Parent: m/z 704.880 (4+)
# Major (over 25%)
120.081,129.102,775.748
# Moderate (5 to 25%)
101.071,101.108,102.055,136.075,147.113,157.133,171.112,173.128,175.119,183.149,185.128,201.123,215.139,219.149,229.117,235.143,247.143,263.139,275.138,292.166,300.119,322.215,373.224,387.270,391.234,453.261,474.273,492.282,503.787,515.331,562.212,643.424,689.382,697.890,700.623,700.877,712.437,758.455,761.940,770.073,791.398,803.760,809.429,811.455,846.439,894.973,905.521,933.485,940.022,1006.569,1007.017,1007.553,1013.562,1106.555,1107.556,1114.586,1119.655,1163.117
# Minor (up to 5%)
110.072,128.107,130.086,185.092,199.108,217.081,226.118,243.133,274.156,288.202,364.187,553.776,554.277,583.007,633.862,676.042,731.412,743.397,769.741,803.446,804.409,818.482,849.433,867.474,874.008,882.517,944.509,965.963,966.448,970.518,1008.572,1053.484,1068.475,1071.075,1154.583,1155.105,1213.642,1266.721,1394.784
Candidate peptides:
1. KYVTPSDFDQLKQFLTFDKQVLR [0.99]
Monoisotopic mass: 2815.4909 Da | Matched intensity: 59% | Backbone bonds with an ion: 21 of 22 | Protein: EF-hand domain-containing protein 1 (EFHC1, Q5JVL4) | Position in protein: 222-244 | Taxon: Homo sapiens | Order not fixed by the main ion series: K1-Y2
Fragment annotation:
mz,ion
175.12,y1
288.20,y2
387.27,y3
515.33,y4
643.42,y5
322.22,y5²⁺
758.46,y6
905.52,y7
453.26,y7²⁺
1006.57,y8
503.79,y8²⁺
1119.66,y9
1266.72,y10
633.86,y10²⁺
1394.78,y11
697.89,y11²⁺
761.94,y12²⁺
818.48,y13²⁺
882.52,y14²⁺
940.02,y15²⁺
1013.56,y16²⁺
676.04,y16³⁺
1071.08,y17²⁺
1114.59,y18²⁺
743.40,y18³⁺
1163.12,y19²⁺
775.75,y19³⁺
1213.64,y20²⁺
809.43,y20³⁺
292.17,b2
391.23,b3
492.28,b4
791.40,b7
1053.48,b9
849.43,b14²⁺
689.38,y11-NH3²⁺
874.01,y14-NH3²⁺
274.16,b2-H2O
275.14,b2-NH3
373.22,b3-H2O
474.27,b4-H2O
101.11,a1
700.62,precursor-NH3⁴⁺
171.11,TP-CO internal
173.13,VT-CO internal
185.09,PS internal
199.11,TP internal
201.12,VT internal
215.14,LT internal
235.14,YV-CO internal
263.14,YV internal
300.12,PSD internal
364.19,YVT internal
562.21,PSDFD internal
101.07,immonium Q
120.08,immonium F
136.08,immonium Y
700.88,precursor-NH3⁴⁺ iso1

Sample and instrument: The analysed material came from Homo sapiens. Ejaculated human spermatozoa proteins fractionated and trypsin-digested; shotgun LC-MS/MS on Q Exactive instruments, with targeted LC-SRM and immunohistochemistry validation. Recorded for this sample: material: ejaculated spermatozoa. The protease here was trypsin. Peptides were fragmented with HCD.